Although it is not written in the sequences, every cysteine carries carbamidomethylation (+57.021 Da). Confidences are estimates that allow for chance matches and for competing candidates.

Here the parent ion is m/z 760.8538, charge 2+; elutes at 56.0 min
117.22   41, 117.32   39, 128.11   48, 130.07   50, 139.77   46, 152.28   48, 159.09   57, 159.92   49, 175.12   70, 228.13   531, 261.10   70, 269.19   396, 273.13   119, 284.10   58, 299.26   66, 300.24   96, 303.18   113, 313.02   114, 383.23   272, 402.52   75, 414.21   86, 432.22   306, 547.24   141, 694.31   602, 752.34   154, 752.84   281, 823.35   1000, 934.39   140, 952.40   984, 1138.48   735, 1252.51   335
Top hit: [Acetyl]-LLNWEEFDEQR
Assignment confidence: 99%
Chemical formula: C68H97N17O23 | Theoretical neutral mass: 1519.6943 Da | Species: Homo sapiens | Measured neutral mass: 1519.693 Da | Stretches of unproven order: L1-L2
Matched peaks:
* 175.12 = y1
* 303.18 = y2
* 432.22 = y3
* 547.24 = y4
* 694.31 = y5
* 823.35 = y6
* 952.40 = y7
* 1138.48 = y8
* 1252.51 = y9
* 269.19 = b2
* 383.23 = b3
* 414.21 = y3-H2O
* 934.39 = y7-H2O
* 128.11 = a1
* 752.34 = p-NH3++
* 228.13 = internal LN
* 159.09 = imm W

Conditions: Source organism: Homo sapiens. enzyme=trypsin. Fragment ions were generated by HCD.